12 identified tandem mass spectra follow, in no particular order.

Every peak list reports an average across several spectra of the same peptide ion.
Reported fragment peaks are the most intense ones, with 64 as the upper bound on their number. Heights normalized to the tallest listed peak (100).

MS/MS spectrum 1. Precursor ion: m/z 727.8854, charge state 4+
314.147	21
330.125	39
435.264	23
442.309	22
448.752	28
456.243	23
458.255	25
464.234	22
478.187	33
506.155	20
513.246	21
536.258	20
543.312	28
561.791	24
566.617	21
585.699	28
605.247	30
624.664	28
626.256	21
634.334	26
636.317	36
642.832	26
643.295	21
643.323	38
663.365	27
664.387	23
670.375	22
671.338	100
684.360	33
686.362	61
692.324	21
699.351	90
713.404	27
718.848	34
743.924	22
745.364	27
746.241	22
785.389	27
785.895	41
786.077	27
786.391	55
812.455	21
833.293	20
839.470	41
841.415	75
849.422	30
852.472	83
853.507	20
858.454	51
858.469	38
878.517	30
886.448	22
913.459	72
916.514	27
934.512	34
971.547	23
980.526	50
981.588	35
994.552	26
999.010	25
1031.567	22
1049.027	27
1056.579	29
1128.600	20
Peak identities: 686.362 -> y6; 1056.579 -> y10; 642.832 -> y12(2+); 671.338 -> y13(2+); 785.389 -> y15(2+); 849.422 -> y16(2+); 566.617 -> y16(3+); 913.459 -> y18(2+); 1049.027 -> y21(2+); 699.351 -> b6; 812.455 -> b7; 634.334 -> y12-NH3(2+); 643.323 -> y12(2+) 13C; 785.895 -> y15(2+) 13C; 786.391 -> y15(2+) 13C2
Peptide candidates:
1) NQLTELITGLGAQDLGPMSLGLSHSLSR - fairly high, 90%

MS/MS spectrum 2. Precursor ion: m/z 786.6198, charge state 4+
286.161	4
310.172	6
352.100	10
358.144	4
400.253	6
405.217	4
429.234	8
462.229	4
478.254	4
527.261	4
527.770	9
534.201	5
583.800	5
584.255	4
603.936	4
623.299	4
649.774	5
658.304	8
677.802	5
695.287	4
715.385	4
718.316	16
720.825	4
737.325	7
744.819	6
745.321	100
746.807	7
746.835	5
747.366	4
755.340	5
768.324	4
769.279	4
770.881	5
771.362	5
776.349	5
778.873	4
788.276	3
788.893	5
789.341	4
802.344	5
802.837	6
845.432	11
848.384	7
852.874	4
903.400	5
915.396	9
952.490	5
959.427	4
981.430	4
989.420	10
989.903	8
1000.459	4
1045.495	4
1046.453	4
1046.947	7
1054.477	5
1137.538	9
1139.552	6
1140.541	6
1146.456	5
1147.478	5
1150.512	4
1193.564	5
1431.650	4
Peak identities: 400.253 -> y4; 952.490 -> y9; 1140.541 -> y11; 1431.650 -> y13; 744.819 -> y14(2+); 802.344 -> y15(2+); 852.874 -> y16(2+); 903.400 -> y17(2+); 989.420 -> y19(2+); 959.427 -> y27(3+); 405.217 -> b4; 462.229 -> b5; 845.432 -> b8; 527.261 -> b10(2+); 583.800 -> b11(2+); 770.881 -> b15(2+); 915.396 -> b26(3+); 848.384 -> b17-NH3(2+); 802.837 -> y15(2+) 13C
Peptide candidates:
1) PGLHGFHVHALGDTTN[Deamidated]GC[Carbamidomethyl]MSTGPHFNPVGK - fairly high, 85%

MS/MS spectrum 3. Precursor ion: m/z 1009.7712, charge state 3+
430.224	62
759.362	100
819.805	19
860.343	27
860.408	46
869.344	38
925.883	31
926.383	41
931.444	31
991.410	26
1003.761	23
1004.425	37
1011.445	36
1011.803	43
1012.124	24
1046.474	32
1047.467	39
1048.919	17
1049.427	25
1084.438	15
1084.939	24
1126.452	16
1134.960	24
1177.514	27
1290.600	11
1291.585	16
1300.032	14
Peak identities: 430.224 -> y4; 759.362 -> y7; 860.408 -> y8; 931.444 -> y9; 1046.474 -> y10; 1177.514 -> y11; 1290.600 -> y12; 1047.467 -> b8; 819.805 -> b14(2+); 869.344 -> b15(2+); 925.883 -> b16(2+); 991.410 -> b17(2+); 1048.919 -> b18(2+); 1084.438 -> b19(2+); 1134.960 -> b20(2+); 860.343 -> b15-H2O(2+); 1126.452 -> b20-NH3(2+); 1003.761 -> precursor-H2O(3+); 926.383 -> b16(2+) 13C; 1049.427 -> b18(2+) 13C; 1084.939 -> b19(2+) 13C; 1291.585 -> y12 13C
Peptide candidates:
1) LQFHDC[Carbamidomethyl]FVN[Deamidated]GC[Carbamidomethyl]DGSVLMDATPTMPGEK - fairly high, 90%

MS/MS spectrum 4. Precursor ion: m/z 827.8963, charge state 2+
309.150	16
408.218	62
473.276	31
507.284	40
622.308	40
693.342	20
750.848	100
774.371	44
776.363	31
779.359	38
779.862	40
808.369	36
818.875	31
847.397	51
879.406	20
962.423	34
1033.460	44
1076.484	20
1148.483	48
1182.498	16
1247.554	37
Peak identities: 473.276 -> y4; 776.363 -> y7; 847.397 -> y8; 962.423 -> y9; 1033.460 -> y10; 1148.483 -> y11; 1247.554 -> y12; 750.848 -> y15(2+); 779.359 -> y16(2+); 309.150 -> b4; 408.218 -> b5; 507.284 -> b6; 622.308 -> b7; 693.342 -> b8; 808.369 -> b9; 879.406 -> b10; 1182.498 -> b13; 818.875 -> precursor-H2O(2+); 779.862 -> y16(2+) 13C
Peptide candidates:
1) PGPGVVDADAGMDAVQR - high, 99%

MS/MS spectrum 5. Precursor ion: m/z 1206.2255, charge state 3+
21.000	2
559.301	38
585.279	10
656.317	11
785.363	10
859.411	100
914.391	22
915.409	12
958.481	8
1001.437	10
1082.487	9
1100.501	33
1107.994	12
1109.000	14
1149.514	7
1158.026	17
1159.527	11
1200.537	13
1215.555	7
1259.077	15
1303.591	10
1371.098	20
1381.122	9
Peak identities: 559.301 -> y5; 1159.527 -> y11; 1303.591 -> y13; 1107.994 -> y21(2+); 1215.555 -> y23(2+); 1259.077 -> y24(2+); 585.279 -> b6; 656.317 -> b7; 785.363 -> b8; 914.391 -> b9; 1001.437 -> b10; 1100.501 -> b11; 1082.487 -> b11-H2O; 1200.537 -> precursor-NH3(3+); 915.409 -> b9 13C
Peptide candidates:
1) PSEASLAEESVSTNGQQIEQEVSGDSVPSDPSIDK - fairly high, 90%

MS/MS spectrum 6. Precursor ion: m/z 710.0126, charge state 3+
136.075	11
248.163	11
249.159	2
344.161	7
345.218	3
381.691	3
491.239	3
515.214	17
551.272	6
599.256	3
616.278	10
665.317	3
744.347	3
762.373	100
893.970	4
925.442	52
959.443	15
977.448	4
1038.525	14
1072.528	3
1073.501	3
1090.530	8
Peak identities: 248.163 -> y2; 551.272 -> y5; 665.317 -> y6; 762.373 -> y7; 381.691 -> y7(2+); 925.442 -> y8; 1038.525 -> y9; 616.278 -> b6; 977.448 -> b9; 1090.530 -> b10; 599.256 -> b6-NH3; 959.443 -> b9-H2O; 1072.528 -> b10-H2O; 1073.501 -> b10-NH3; 515.214 -> PNTSD internal; 136.075 -> Y immonium
Peptide candidates:
1) NGPAEFPYTLLYPNTSDTK - fairly high, 90%

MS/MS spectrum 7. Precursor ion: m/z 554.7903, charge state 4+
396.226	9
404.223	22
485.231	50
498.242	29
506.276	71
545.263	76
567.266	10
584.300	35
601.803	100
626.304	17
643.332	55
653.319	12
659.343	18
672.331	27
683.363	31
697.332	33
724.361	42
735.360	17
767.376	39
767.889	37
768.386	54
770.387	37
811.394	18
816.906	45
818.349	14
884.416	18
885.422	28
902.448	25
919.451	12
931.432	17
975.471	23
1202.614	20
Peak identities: 506.276 -> y4; 643.332 -> y5; 975.471 -> y8; 545.263 -> y9(2+); 1202.614 -> y10; 601.803 -> y10(2+); 767.376 -> y13(2+); 816.906 -> y14(2+); 485.231 -> b4; 584.300 -> b5; 683.363 -> b6; 770.387 -> b7; 626.304 -> y5-NH3; 567.266 -> b5-NH3; 884.416 -> b8-NH3; 767.889 -> y13(2+) 13C; 768.386 -> y13(2+) 13C2
Peptide candidates:
1) NLEQVVSMILNGFQHPHPR - high, 99%

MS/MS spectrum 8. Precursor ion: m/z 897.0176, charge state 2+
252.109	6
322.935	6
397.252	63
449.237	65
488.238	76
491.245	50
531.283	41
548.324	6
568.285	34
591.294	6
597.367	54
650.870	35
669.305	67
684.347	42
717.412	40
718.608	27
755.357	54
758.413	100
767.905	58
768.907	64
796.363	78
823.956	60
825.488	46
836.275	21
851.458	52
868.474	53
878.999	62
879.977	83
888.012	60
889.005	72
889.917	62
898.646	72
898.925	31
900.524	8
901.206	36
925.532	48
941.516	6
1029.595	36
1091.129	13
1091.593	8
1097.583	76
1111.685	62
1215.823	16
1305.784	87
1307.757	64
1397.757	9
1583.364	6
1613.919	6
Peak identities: 397.252 -> y3; 597.367 -> y5; 925.532 -> y9; 1305.784 -> y13; 488.238 -> b5; 684.347 -> b7; 868.474 -> b9; 1097.583 -> b12; 823.956 -> b17(2+); 851.458 -> b9-NH3; 758.413 -> b16-H2O(2+); 888.012 -> precursor-H2O(2+)
Peptide candidates:
1) NTGSKPVALTGAVLSHIK - fairly high, 90%

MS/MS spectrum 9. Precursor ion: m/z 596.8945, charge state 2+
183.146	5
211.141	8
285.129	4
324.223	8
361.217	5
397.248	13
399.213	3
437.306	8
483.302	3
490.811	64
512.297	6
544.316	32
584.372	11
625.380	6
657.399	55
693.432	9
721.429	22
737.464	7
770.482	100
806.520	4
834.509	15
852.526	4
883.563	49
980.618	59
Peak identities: 397.248 -> y3; 544.316 -> y4; 657.399 -> y5; 770.482 -> y6; 883.563 -> y7; 980.618 -> y8; 490.811 -> y8(2+); 183.146 -> PL-CO internal; 211.141 -> PL internal; 285.129 -> FH internal; 324.223 -> PLI internal; 437.306 -> PLII internal; 584.372 -> PLIIF internal; 721.429 -> PLIIFH internal
Peptide candidates:
1) LVPLIIFHLK - high, 99%

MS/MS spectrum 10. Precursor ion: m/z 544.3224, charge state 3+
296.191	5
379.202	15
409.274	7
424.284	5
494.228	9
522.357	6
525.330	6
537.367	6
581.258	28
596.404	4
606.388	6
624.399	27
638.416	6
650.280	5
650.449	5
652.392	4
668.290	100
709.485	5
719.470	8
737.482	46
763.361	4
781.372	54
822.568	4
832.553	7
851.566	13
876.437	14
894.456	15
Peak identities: 379.202 -> y3; 494.228 -> y4; 581.258 -> y5; 668.290 -> y6; 781.372 -> y7; 894.456 -> y8; 525.330 -> b5; 624.399 -> b6; 737.482 -> b7; 650.280 -> y6-H2O; 763.361 -> y7-H2O; 876.437 -> y8-H2O; 606.388 -> b6-H2O; 719.470 -> b7-H2O; 832.553 -> b8-H2O; 596.404 -> a6; 709.485 -> a7; 296.191 -> PVV internal; 409.274 -> PVVL internal; 424.284 -> KPVV internal; 522.357 -> PVVLL internal
Peptide candidates:
1) LSKPVVLLISSDGFR - high, 99%

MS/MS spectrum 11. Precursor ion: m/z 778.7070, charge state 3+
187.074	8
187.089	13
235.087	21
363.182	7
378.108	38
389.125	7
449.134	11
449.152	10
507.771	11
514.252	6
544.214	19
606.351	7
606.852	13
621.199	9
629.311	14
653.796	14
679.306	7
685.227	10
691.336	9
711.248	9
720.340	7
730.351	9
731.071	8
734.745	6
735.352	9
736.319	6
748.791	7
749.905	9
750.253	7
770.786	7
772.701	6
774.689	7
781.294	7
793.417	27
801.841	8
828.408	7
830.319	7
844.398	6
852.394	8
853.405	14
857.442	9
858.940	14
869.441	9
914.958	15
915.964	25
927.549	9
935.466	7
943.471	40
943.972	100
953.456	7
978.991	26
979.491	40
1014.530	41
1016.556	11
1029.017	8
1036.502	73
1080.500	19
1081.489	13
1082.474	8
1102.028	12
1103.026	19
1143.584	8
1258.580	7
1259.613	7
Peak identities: 927.549 -> y8; 606.351 -> y10(2+); 749.905 -> y13(2+); 793.417 -> y14(2+); 857.442 -> y16(2+); 914.958 -> y17(2+); 943.471 -> y18(2+); 978.991 -> y19(2+); 1036.502 -> y20(2+); 691.336 -> y20(3+); 1102.028 -> y21(2+); 378.108 -> b3; 449.152 -> b4; 621.199 -> b6; 235.087 -> a2; 772.701 -> precursor-H2O(3+); 979.491 -> y19(2+) 13C
Peptide candidates:
1) MMDAGN[Deamidated]GASSAEQRPQTELLVK - fairly high, 90%

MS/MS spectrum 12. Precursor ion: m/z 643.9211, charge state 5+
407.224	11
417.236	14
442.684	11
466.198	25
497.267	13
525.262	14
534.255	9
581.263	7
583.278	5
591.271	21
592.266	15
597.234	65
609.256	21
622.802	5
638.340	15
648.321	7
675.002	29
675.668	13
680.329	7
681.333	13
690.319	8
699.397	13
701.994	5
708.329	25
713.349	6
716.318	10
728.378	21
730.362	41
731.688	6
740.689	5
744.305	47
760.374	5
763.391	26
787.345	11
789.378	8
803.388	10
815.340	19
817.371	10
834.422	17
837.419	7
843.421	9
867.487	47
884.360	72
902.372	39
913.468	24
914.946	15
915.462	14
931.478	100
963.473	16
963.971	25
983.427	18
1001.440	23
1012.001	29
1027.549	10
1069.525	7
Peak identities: 417.236 -> y4; 730.362 -> y7; 591.271 -> y10(2+); 914.946 -> y15(2+); 963.473 -> y16(2+); 1012.001 -> y17(2+); 675.002 -> y17(3+); 789.378 -> y21(3+); 609.256 -> b6; 708.329 -> b7; 837.419 -> y14-H2O(2+); 690.319 -> b7-H2O; 581.263 -> a6; 680.329 -> a7; 915.462 -> y15(2+) 13C; 963.971 -> y16(2+) 13C
Peptide candidates:
1) MGSYLGVAAASANPPHFIHLC[Carbamidomethyl]YKPTDGNVK - fairly high, 90%

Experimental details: The specimen is from Zea mays. Peptides were fragmented with CID.